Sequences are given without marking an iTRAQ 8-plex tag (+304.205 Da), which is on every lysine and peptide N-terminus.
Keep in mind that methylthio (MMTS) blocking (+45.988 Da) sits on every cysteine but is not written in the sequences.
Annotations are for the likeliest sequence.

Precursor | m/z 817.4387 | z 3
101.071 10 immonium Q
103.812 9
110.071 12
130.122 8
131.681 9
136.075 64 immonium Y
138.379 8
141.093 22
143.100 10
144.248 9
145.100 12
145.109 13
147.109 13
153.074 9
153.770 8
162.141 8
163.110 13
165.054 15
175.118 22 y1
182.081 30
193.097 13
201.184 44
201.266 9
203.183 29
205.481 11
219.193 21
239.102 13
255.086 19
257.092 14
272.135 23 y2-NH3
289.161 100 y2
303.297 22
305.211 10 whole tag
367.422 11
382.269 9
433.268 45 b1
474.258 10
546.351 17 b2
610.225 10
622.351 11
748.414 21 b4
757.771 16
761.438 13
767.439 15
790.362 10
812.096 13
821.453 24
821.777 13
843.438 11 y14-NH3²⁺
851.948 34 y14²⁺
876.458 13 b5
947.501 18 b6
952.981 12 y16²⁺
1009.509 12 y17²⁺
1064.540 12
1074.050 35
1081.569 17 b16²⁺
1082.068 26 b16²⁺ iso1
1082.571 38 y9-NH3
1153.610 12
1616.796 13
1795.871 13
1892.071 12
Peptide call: QLSDQAYQIALQQVRDNR (very likely)
Modifications: only the fixed ones
Chemical formula: C97[13C]7H172N33[15N]O34
Calculated mass: 2449.2980 Da
Share of listed intensity explained: 43%
Backbone bonds with an ion: 7 of 17
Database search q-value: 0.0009
Observed mass: 2449.294 Da
Order not shown by the fragments: S3-D4, Y7-D16

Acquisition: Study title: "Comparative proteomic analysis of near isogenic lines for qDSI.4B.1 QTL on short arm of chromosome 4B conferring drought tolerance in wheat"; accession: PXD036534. The specimen is from Triticum aestivum. Sample conditions: strain: near-isogenic line pair qDSI.4B.1-8; material: flag leaf; time: 7 days after anthesis; fraction: 8. Proteins were cut into peptides with trypsin. Acquired on Q Exactive HF.